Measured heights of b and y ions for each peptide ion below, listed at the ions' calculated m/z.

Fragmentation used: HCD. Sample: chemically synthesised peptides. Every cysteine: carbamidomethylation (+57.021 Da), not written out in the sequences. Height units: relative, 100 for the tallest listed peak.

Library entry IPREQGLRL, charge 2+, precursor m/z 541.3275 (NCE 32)
m/z 484.785 intensité 100 [y8(2+)]
m/z 475.780 intensité 8 [b8(2+)]
m/z 586.367 intensité 3 [y5]
m/z 715.410 intensité 3 [y6]
m/z 794.452 intensité 3 [b7]
m/z 436.259 intensité 2 [y7(2+)]
m/z 681.368 intensité 2 [b6]
m/z 367.245 intensité 1 [b3]
m/z 496.288 intensité 1 [b4]

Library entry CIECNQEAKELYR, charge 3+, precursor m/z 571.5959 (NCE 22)
m/z 720.333 intensité 100 [y11(2+)]
m/z 655.812 intensité 19 [y10(2+)]
m/z 274.122 intensité 17 [b2]
m/z 575.796 intensité 5 [y9(2+)]
m/z 776.875 intensité 5 [y12(2+)]
m/z 403.165 intensité 4 [b3]
m/z 390.224 intensité 3 [y6(2+)]
m/z 580.309 intensité 3 [y4]
m/z 518.775 intensité 2 [y8(2+)]
m/z 779.441 intensité 1 [y6]

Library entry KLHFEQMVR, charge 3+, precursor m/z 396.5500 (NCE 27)
m/z 533.286 intensité 100 [y4]
m/z 405.228 intensité 93 [y3]
m/z 175.119 intensité 61 [y1]
m/z 274.187 intensité 45 [y2]
m/z 662.329 intensité 39 [y5]
m/z 809.397 intensité 33 [y6]
m/z 473.732 intensité 32 [y7(2+)]
m/z 379.245 intensité 31 [b3]
m/z 530.274 intensité 28 [y8(2+)]
m/z 328.182 intensité 22 [b5(2+)]
m/z 655.356 intensité 10 [b5]
m/z 392.211 intensité 9 [b6(2+)]
m/z 526.314 intensité 7 [b4]
m/z 242.186 intensité 6 [b2]
m/z 203.118 intensité 5 [y3(2+)]
m/z 783.415 intensité 4 [b6]
m/z 190.126 intensité 3 [b3(2+)]

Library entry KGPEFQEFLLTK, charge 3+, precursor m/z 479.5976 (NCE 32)
m/z 248.160 intensité 100 [y2]
m/z 412.219 intensité 91 [b4]
m/z 361.245 intensité 87 [y3]
m/z 474.329 intensité 62 [y4]
m/z 621.397 intensité 61 [y5]
m/z 559.287 intensité 59 [b5]
m/z 750.440 intensité 51 [y6]
m/z 147.113 intensité 39 [y1]
m/z 816.389 intensité 28 [b7]
m/z 687.346 intensité 24 [b6]
m/z 963.457 intensité 8 [b8]
m/z 186.124 intensité 6 [b2]
m/z 311.202 intensité 5 [y5(2+)]
m/z 878.498 intensité 5 [y7]
m/z 237.668 intensité 4 [y4(2+)]
m/z 283.176 intensité 4 [b3]
m/z 344.177 intensité 4 [b6(2+)]
m/z 408.698 intensité 3 [b7(2+)]
m/z 513.287 intensité 3 [y8(2+)]
m/z 1076.541 intensité 3 [b9]
m/z 280.147 intensité 2 [b5(2+)]

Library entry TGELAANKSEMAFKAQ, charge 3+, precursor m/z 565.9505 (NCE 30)
m/z 288.119 intensité 100 [b3]
m/z 648.324 intensité 98 [y12(2+)]
m/z 159.076 intensité 74 [b2]
m/z 147.076 intensité 70 [y1]
m/z 704.866 intensité 60 [y13(2+)]
m/z 612.806 intensité 43 [y11(2+)]
m/z 564.314 intensité 35 [y5]
m/z 493.277 intensité 30 [y4]
m/z 346.208 intensité 27 [y3]
m/z 695.354 intensité 25 [y6]
m/z 911.429 intensité 24 [y8]
m/z 218.114 intensité 22 [y2]
m/z 577.287 intensité 20 [y10(2+)]
m/z 401.203 intensité 19 [b4]
m/z 769.388 intensité 19 [y14(2+)]
m/z 797.898 intensité 18 [y15(2+)]
m/z 675.822 intensité 14 [b13(2+)]
m/z 520.266 intensité 12 [y9(2+)]
m/z 1001.490 intensité 11 [b10]
m/z 472.240 intensité 10 [b5]
m/z 824.397 intensité 10 [y7]
m/z 602.287 intensité 8 [b12(2+)]
m/z 872.447 intensité 5 [b9]
m/z 348.181 intensité 4 [y6(2+)]
m/z 501.249 intensité 3 [b10(2+)]

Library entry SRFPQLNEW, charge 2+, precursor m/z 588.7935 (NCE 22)
m/z 972.490 intensité 100 [b8]
m/z 205.097 intensité 65 [y1]
m/z 729.404 intensité 57 [b6]
m/z 843.447 intensité 56 [b7]
m/z 486.749 intensité 48 [b8(2+)]
m/z 616.320 intensité 44 [b5]
m/z 391.209 intensité 24 [b3]
m/z 244.140 intensité 18 [b2]
m/z 334.140 intensité 18 [y2]
m/z 448.183 intensité 16 [y3]
m/z 786.378 intensité 14 [y6]
m/z 933.446 intensité 12 [y7]
m/z 422.227 intensité 11 [b7(2+)]
m/z 561.267 intensité 11 [y4]
m/z 488.262 intensité 4 [b4]
m/z 365.206 intensité 3 [b6(2+)]
m/z 308.664 intensité 2 [b5(2+)]
m/z 689.325 intensité 2 [y5]

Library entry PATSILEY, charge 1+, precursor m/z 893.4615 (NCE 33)
m/z 357.177 intensité 100 [b4]
m/z 270.145 intensité 91 [b3]
m/z 470.261 intensité 64 [b5]
m/z 169.097 intensité 35 [b2]
m/z 583.345 intensité 30 [b6]
m/z 712.388 intensité 19 [b7]

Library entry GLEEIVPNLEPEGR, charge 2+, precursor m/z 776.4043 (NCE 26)
m/z 911.458 intensité 100 [y8]
m/z 1010.527 intensité 25 [y9]
m/z 542.282 intensité 15 [b5]
m/z 429.198 intensité 13 [b4]
m/z 641.350 intensité 11 [b6]
m/z 458.236 intensité 9 [y4]
m/z 456.233 intensité 5 [y8(2+)]
m/z 1123.611 intensité 5 [y10]
m/z 171.113 intensité 4 [b2]
m/z 300.155 intensité 3 [b3]
m/z 587.278 intensité 3 [y5]
m/z 1252.653 intensité 3 [y11]
m/z 505.767 intensité 2 [y9(2+)]
m/z 814.405 intensité 2 [y7]
m/z 1094.573 intensité 1 [b10]
m/z 1381.696 intensité 1 [y12]

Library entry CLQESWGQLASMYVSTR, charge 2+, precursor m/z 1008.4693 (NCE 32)
m/z 1212.604 intensité 100 [y11]
m/z 843.403 intensité 51 [y7]
m/z 914.440 intensité 51 [y8]
m/z 402.181 intensité 43 [b3]
m/z 1027.524 intensité 40 [y9]
m/z 1398.683 intensité 40 [y12]
m/z 363.199 intensité 37 [y3]
m/z 274.122 intensité 31 [b2]
m/z 1485.715 intensité 29 [y13]
m/z 625.330 intensité 24 [y5]
m/z 531.223 intensité 21 [b4]
m/z 1155.583 intensité 21 [y10]
m/z 1614.758 intensité 17 [y14]
m/z 756.371 intensité 16 [y6]
m/z 462.267 intensité 15 [y4]
m/z 175.119 intensité 12 [y1]
m/z 618.255 intensité 7 [b5]
m/z 276.167 intensité 6 [y2]
m/z 1742.817 intensité 3 [y15]